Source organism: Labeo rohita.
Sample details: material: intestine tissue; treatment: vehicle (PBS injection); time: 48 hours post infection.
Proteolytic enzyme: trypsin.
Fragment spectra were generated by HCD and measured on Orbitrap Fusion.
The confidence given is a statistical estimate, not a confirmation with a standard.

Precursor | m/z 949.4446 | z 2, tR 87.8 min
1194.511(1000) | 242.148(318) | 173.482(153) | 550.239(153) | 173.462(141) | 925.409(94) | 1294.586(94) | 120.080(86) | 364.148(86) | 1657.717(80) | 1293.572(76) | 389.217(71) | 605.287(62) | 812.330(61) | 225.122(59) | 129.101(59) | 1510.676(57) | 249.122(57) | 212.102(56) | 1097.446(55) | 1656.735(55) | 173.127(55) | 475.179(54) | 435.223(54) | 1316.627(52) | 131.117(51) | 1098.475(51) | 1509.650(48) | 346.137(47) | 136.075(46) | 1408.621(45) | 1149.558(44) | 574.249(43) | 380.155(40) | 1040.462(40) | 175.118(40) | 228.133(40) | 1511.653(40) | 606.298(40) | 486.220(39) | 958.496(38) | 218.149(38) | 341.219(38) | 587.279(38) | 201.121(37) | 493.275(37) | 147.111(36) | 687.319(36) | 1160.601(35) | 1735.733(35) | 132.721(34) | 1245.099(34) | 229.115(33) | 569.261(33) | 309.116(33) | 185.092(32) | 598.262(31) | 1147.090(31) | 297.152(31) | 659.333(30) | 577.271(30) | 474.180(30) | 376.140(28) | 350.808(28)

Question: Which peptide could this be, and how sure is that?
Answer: LQFTDVPGDIFDSQC(+57.02)R, probability 0.99

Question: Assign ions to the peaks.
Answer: 120.080 immonium F; 175.118 y_1; 201.121 int(DI-CO); 225.122 b_2-NH3; 229.115 int(DI); 242.148 b_2; 249.122 int(FT); 346.137 int(FTD-H2O); 364.148 int(FTD); 389.217 b_3; 550.239 y_4; 587.279 b_5-H2O; 605.287 b_5; 687.319 b_6-NH3; 812.330 y_6; 925.409 y_7; 1040.462 y_8; 1097.446 y_9; 1194.511 y_10; 1293.572 y_11; 1294.586 y_11 M+1; 1408.621 y_12; 1509.650 y_13; 1656.735 y_14

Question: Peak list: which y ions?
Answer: y1, y4, y6, y7, y8, y9, y10, y11, y12, y13 and y14.

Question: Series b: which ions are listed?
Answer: b2, b3 and b5.

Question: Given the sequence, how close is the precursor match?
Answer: The theoretical value, m/z 949.4411, yields a relative error of +3.7 ppm.